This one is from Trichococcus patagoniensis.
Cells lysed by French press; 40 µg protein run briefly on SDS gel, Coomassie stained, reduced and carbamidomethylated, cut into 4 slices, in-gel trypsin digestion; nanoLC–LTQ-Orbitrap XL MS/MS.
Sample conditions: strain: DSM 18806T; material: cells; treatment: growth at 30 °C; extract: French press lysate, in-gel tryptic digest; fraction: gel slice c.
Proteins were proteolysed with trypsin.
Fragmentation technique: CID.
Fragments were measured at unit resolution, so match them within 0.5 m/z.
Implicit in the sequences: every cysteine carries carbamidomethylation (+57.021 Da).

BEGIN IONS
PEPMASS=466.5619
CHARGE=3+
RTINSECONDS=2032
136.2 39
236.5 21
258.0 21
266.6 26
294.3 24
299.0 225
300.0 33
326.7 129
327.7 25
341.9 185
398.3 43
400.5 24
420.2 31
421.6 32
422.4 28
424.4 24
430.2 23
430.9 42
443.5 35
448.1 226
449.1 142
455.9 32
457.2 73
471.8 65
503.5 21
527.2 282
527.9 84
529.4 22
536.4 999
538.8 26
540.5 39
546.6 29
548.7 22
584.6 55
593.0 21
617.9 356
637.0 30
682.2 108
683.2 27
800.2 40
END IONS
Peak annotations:
ion	m/z
a2	299.0
y5++	341.9
y3	448.1
b3	455.9
y7++	471.8
y8-H2O++	527.2
y8-NH3++	527.9
y8++	536.4
y9++	617.9
y5	682.2
y5 isotope	683.2
Proposed sequence: YYEFLPHCIR
Estimated probability: 99%
Intensity explained: 70%
Cleavages seen: 5 of 9
Source protein: tRNA 5-hydroxyuridine methyltransferase (trmR, A0A2T5IF59)
Protein positions: 146-155
Observed mass: 1396.664 Da